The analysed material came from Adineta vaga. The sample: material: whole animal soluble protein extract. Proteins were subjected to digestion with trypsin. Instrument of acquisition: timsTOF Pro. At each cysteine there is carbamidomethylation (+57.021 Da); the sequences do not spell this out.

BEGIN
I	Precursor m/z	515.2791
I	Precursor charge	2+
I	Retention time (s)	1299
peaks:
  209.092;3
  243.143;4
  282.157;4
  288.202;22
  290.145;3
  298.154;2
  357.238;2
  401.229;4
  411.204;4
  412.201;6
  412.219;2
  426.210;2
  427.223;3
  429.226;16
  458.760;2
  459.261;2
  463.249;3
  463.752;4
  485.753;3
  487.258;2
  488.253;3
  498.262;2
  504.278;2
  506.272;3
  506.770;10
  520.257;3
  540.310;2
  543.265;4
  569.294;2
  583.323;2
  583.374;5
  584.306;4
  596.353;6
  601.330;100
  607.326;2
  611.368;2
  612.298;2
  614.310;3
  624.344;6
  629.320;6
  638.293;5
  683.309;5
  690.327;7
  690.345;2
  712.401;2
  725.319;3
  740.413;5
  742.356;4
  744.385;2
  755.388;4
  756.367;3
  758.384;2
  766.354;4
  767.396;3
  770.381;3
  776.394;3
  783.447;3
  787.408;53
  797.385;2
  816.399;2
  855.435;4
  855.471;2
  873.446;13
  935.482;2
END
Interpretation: NKWPTDIR
Estimated confidence: secure
Modified residues: none
Chemical formula: C46H72N14O13
Monoisotopic mass: 1028.5403 Da
Measured neutral mass: 1028.544 Da
Identified fragments: 243.143 = b2, 288.202 = y2, 401.229 = a3, 412.201 = b3-NH3, 429.226 = b3, 487.258 = y4-NH3, 504.278 = y4, 506.272 = parent-H2O²⁺, 506.770 = parent-NH3²⁺, 583.323 = y5-H2O, 584.306 = y5-NH3, 601.330 = y5, 725.319 = b6-NH3, 742.356 = b6, 770.381 = y6-NH3, 787.408 = y6, 855.435 = b7